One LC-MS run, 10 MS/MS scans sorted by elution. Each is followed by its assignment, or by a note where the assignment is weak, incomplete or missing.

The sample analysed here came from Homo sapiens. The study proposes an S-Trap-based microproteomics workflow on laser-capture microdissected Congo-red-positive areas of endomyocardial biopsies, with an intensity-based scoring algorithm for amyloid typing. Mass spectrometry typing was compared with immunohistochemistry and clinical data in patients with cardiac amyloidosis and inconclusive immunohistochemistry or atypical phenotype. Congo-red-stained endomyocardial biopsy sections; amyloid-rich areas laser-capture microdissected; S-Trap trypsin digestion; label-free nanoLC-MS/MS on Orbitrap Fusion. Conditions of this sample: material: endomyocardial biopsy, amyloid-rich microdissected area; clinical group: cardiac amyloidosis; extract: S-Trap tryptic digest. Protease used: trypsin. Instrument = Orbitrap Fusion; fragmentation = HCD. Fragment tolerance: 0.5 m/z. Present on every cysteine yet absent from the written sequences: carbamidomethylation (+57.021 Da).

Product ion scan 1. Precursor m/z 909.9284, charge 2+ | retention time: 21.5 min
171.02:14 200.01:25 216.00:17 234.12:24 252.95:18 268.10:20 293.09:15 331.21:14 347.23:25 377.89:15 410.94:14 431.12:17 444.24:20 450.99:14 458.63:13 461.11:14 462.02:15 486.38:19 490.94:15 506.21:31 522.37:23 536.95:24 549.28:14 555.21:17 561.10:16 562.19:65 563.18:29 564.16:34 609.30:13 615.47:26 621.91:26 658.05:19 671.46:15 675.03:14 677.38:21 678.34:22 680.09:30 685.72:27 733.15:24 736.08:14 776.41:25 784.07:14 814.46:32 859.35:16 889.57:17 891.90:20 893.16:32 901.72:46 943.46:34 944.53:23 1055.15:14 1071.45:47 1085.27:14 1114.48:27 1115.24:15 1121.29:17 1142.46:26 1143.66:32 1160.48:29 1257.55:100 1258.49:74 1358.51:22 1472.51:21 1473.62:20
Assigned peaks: y2 = 234.12, y3 = 347.23, y5 = 562.19, y6 = 677.38, b7 = 814.46, b8 = 943.46, b9 = 1071.45, b10 = 1142.46, b11 = 1257.55, b12 = 1358.51, b12^2+ = 680.09, b13 = 1472.51, y4-NH3 = 444.24, b2-NH3 = 268.10, a10 = 1114.48, parent-NH3^2+ = 901.72, y5 13C = 563.18, b8 13C = 944.53, b11 13C = 1258.49, b13 13C = 1473.62
Peptide candidates:
* RQAEEAEEQAN(deam)TNLSK 98%
Formula: C72H119N23O32
Calculated mass: 1817.8391 Da
Mass error: +1.7 ppm
Explained intensity: 46%

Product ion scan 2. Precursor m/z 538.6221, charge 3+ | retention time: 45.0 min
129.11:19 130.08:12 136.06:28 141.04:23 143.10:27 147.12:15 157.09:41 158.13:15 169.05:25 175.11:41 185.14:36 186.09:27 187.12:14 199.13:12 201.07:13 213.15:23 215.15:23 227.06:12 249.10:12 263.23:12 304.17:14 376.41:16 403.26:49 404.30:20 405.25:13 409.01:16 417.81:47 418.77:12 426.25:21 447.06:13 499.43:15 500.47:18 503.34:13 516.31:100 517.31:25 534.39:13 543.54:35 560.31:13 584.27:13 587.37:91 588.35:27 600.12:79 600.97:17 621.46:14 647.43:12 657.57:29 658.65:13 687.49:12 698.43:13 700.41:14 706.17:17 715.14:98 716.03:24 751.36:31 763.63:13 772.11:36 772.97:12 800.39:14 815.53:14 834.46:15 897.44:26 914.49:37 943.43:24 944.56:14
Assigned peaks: y1 = 175.11, y2 = 304.17, y3 = 403.26, y4 = 516.31, y5 = 587.37, y6 = 700.41, y8 = 943.43, y9^2+ = 543.54, y10^2+ = 600.12, y11^2+ = 657.57, y12^2+ = 715.14, y13^2+ = 772.11, b7 = 800.39, b8 = 914.49, y1-H2O = 157.09, b2-NH3 = 169.05, y4 13C = 517.31, y5 13C = 588.35, y8 13C = 944.56
Peptide candidates:
* ANDDLK(me)ENIAIVER 85%
* anything else 15%
Formula: C68H116N20O25
Calculated mass: 1612.8420 Da
Mass error: +1.5 ppm
Explained intensity: 50%

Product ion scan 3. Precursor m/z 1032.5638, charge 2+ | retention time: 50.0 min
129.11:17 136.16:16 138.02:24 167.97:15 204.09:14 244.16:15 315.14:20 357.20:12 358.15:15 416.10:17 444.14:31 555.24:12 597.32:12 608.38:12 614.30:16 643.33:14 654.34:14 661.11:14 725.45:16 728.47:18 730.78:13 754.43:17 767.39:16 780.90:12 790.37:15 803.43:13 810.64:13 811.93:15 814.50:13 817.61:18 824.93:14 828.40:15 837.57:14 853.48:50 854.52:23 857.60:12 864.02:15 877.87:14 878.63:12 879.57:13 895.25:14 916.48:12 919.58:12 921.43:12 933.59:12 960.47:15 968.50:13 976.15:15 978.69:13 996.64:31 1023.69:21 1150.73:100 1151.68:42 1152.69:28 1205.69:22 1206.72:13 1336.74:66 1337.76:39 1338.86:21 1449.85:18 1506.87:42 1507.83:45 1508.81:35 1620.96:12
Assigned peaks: y8 = 853.48, y11 = 1150.73, y13 = 1336.74, y14 = 1449.85, y14^2+ = 725.45, y15 = 1506.87, y15^2+ = 754.43, y16^2+ = 810.64, y19^2+ = 996.64, b3 = 315.14, b4 = 444.14, b6 = 614.30, y1-H2O = 129.11, b6-NH3 = 597.32, b8-NH3 = 767.39, a4 or y4 = 416.10, y8 13C = 854.52, y11 13C = 1151.68, y13 13C = 1337.76, y15 13C = 1507.83
Peptide candidates:
* AENEIGIGEPSLPSRPVVAK as its M+1 isotope 90%
Formula: C90H151N25O30
Calculated mass: 2062.1059 Da
Explained intensity: 48%
Source protein: Titin (TTN, Q8WZ42)
Residues: 19399-19418

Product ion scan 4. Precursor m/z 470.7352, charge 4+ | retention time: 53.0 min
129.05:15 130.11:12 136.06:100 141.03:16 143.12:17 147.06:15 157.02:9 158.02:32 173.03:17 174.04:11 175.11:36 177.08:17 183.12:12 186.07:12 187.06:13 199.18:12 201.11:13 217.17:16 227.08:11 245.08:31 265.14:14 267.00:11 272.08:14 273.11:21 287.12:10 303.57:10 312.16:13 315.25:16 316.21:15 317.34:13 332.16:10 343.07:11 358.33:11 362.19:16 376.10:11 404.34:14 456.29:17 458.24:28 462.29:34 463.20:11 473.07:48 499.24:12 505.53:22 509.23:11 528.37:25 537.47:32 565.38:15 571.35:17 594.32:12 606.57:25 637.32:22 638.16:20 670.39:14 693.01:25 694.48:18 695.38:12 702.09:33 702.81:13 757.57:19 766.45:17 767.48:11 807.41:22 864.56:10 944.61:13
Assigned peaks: y1 = 175.11, y4 = 565.38, y5 = 694.48, y7 = 944.61, y7^2+ = 473.07, y10^2+ = 637.32, y11^2+ = 702.09, y12^2+ = 766.45, b2 = 186.07, b3-NH3 = 332.16, a2 = 158.02, b7^2+ or y6^2+ = 404.34, y8^2+ or b9^2+ = 537.47, b7 or y6 = 807.41, immonium Y = 136.06
Peptide candidates:
* NAYEESLEHLETFK(me)R 85%
* anything else 15%
Formula: C83H126N22O28
Calculated mass: 1878.9112 Da
Mass error: +0.3 ppm
Explained intensity: 36%

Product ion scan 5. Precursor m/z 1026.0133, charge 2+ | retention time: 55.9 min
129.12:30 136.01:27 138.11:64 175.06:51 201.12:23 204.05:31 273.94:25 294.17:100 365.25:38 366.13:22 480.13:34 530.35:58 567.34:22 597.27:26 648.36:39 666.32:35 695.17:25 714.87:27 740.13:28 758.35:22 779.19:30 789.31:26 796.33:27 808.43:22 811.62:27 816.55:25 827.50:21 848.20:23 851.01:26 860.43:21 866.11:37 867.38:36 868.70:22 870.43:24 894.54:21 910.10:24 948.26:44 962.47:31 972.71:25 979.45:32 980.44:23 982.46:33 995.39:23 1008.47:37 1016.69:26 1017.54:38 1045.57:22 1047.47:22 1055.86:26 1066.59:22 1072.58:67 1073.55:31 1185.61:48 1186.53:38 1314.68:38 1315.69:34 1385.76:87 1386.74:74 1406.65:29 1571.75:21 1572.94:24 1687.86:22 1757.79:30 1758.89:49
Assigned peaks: y1 = 175.06, y4 = 530.35, y6 = 758.35, y9 = 1072.58, y10 = 1185.61, y11 = 1314.68, y12 = 1385.76, y14 = 1571.75, y16 = 1757.79, y17^2+ = 948.26, b2 = 294.17, b3 = 365.25, b4 = 480.13, b5 = 567.34, b6 = 666.32, b9 = 979.45, b13 = 1406.65, y16-H2O^2+ = 870.43, b6-H2O = 648.36, b9-NH3 = 962.47, a1 = 129.12, b9 13C = 980.44, y9 13C = 1073.55, y10 13C = 1186.53, y11 13C = 1315.69, y12 13C = 1386.74, y14 13C = 1572.94
Peptide candidates:
* (fo)-KHADSVAELGEQIDNLQR 75%
* anything else 25%

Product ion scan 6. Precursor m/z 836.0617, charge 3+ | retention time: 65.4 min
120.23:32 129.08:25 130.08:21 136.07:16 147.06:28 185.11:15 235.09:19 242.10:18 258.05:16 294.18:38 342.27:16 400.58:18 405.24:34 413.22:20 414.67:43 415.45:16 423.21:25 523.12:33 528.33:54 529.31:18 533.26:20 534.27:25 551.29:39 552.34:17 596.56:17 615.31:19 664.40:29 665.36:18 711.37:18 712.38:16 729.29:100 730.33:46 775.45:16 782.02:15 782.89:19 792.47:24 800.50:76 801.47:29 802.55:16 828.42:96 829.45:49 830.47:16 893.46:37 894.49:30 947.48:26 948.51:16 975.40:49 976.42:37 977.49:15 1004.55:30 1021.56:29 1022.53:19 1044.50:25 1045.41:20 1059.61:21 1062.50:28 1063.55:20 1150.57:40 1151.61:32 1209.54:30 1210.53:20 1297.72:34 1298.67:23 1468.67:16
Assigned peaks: y1 = 147.06, y2 = 294.18, y3 = 423.21, y4 = 551.29, y5 = 664.40, y6 = 792.47, y7 = 893.46, y8 = 1021.56, y9 = 1150.57, y10 = 1297.72, b4 = 342.27, b5 = 413.22, b6 = 528.33, b7 = 615.31, b8 = 729.29, b9 = 828.42, b9^2+ = 414.67, b10 = 975.40, b11 = 1062.50, b12 = 1209.54, y3-H2O = 405.24, y4-H2O = 533.26, y4-NH3 = 534.27, y6-NH3 = 775.45, y8-NH3 = 1004.55, b8-H2O = 711.37, b11-H2O = 1044.50, a10 = 947.48, a1 or y1-H2O = 129.08, immonium F = 120.23, b6 13C = 529.31, y4 13C = 552.34, b8 13C = 730.33, b9 13C = 829.45, b10 13C = 976.42, y8 13C = 1022.53, b11-H2O 13C = 1045.41, b11 13C = 1063.55, y9 13C = 1151.61, b12 13C = 1210.53, y10 13C = 1298.67
Peptide candidates:
* RAGGAN(deam)SNVFSM(ox)FEQTQIQEFK 95%
Formula: C108H164N30O37S
Calculated mass: 2505.1594 Da
Mass error: +1.5 ppm
Explained intensity: 73%
Source protein: Myosin regulatory light chain 2, ventricular/cardiac muscle isoform (MYL2, P10916)
Residues: 9-30

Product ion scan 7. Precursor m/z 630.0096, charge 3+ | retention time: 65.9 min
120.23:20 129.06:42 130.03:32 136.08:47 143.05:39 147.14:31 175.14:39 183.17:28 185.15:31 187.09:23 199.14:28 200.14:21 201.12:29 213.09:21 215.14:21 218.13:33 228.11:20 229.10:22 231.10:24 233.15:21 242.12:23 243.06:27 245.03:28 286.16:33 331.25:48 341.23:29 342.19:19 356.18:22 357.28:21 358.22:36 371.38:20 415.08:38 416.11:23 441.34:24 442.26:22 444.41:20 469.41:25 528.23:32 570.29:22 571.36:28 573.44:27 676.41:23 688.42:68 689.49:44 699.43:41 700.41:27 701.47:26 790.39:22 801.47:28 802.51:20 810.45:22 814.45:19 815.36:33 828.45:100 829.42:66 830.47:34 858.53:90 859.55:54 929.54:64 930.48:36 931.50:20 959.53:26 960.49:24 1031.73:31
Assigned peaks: y1 = 147.14, y2 = 218.13, y3 = 331.25, y4 = 444.41, y5 = 573.44, y6 = 688.42, y7 = 801.47, y8 = 858.53, y9 = 929.54, b2 = 242.12, b3 = 356.18, b4 = 469.41, b5 = 570.29, b5^2+ = 286.16, b6 = 699.43, b7 = 828.45, b8 = 959.53, y1-H2O = 129.06, y2-NH3 = 201.12, b7-H2O = 810.45, a4 = 441.34, b7 13C = 829.42, y8 13C = 859.55, y9 13C = 930.48
Peptide candidates:
* VK(me)NLTEEMAGLDEIIAK 80%
* anything else 20%

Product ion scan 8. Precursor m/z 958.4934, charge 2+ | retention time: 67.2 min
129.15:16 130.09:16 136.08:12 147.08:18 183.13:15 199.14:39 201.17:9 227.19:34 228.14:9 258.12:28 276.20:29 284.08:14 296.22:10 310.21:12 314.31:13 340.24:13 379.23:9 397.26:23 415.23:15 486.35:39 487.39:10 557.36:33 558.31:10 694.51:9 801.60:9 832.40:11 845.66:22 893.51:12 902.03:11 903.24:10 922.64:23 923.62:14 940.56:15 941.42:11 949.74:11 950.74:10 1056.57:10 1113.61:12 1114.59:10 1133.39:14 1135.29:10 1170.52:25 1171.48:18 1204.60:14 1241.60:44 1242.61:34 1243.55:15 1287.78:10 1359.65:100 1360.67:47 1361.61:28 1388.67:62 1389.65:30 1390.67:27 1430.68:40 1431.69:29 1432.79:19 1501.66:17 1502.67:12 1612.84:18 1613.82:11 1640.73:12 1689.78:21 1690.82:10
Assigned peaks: y1 = 147.08, y2 = 276.20, y4 = 486.35, y5 = 557.36, y9 = 893.51, y10 = 1056.57, y11 = 1170.52, y12 = 1241.60, y13 = 1388.67, y14 = 1501.66, y16 = 1689.78, y16^2+ = 845.66, y17^2+ = 902.03, b2 = 227.19, b3 = 314.31, b4 = 415.23, b13 = 1359.65, b14 = 1430.68, b16 = 1640.73, y1-H2O = 129.15, y2-H2O = 258.12, b3-H2O = 296.22, b4-H2O = 397.26, b12-H2O = 1204.60, a2 = 199.14, a16 = 1612.84, parent-H2O^2+ = 949.74, immonium Y = 136.08, y4 13C = 487.39, y5 13C = 558.31, y11 13C = 1171.48, y12 13C = 1242.61, b13 13C = 1360.67, y13 13C = 1389.65, b14 13C = 1431.69, y14 13C = 1502.67, y16 13C = 1690.82
Peptide candidates:
* LLSTLFANYAGADAPIEK with a sodium ion in place of a proton (+21.982 Da) (unlocalised) 90%
Source protein: Myosin-7 (MYH7, P12883)
Residues: 616-633

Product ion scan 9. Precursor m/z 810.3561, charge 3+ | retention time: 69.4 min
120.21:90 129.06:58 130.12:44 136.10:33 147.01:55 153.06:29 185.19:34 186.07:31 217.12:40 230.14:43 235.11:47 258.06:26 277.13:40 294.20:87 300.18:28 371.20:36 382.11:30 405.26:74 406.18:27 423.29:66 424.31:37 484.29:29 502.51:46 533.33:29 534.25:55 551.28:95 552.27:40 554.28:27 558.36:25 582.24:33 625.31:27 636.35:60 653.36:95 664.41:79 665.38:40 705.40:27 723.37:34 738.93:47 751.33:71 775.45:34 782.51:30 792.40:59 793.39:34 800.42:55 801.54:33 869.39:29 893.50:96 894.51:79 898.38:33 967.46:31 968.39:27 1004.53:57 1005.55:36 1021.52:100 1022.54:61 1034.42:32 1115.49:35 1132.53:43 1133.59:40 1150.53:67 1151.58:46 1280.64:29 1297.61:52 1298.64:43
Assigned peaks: y1 = 147.01, y2 = 294.20, y3 = 423.29, y4 = 551.28, y5 = 664.41, y6 = 792.40, y7 = 893.50, y8 = 1021.52, y9 = 1150.53, y10 = 1297.61, b5 = 371.20, b8 = 751.33, b9 = 898.38, y4-H2O = 533.33, y10-NH3 = 1280.64, b7-H3PO4 = 554.28, b10-H2O^2+ = 484.29, b11-H3PO4 = 1034.42, b2 or y1-H2O = 129.06, immonium F = 120.21, y4 13C = 552.27, y5 13C = 665.38, y6 13C = 793.39, y8 13C = 1022.54, y9 13C = 1151.58, y10 13C = 1298.64
Peptide candidates:
* AGGANS(ph)NVFSM(ox)FEQTQIQEFK 90%
Formula: C102H154N27O38PS
Calculated mass: 2428.0406 Da
Mass error: +2.4 ppm
Explained intensity: 48%
Source protein: Myosin regulatory light chain 2, ventricular/cardiac muscle isoform (MYL2, P10916)
Residues: 10-30

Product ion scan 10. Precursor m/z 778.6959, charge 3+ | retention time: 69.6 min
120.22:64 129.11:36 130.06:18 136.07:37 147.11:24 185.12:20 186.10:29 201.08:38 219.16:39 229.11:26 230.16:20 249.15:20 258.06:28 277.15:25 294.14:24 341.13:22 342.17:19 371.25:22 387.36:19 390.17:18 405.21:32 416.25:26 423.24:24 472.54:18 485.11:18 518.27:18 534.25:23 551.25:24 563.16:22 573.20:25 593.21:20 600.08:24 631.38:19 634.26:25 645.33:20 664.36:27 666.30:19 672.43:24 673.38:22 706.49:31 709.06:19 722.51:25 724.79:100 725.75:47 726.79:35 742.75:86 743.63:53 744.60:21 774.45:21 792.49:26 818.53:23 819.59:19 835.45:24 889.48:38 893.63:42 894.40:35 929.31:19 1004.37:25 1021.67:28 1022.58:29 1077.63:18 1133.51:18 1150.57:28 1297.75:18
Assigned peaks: y1 = 147.11, y2 = 294.14, y3 = 423.24, y4 = 551.25, y5 = 664.36, y6 = 792.49, y7 = 893.63, y9 = 1150.57, y10 = 1297.75, b2 = 129.11, b3 = 186.10, b5 = 371.25, b7 = 573.20, b8 = 672.43, y2-NH3 = 277.15, y3-H2O = 405.21, y4-NH3 = 534.25, y6-H2O = 774.45, immonium F = 120.22
Peptide candidates:
* AGGANSN(deam)VFSMFEQTQIQEFK 70%
* AGGAN(deam)SNVFSMFEQTQIQEFK 20%
Positional isomers that this scan does not fully resolve.
Source protein: Myosin regulatory light chain 2, ventricular/cardiac muscle isoform (MYL2, P10916)
Residues: 10-30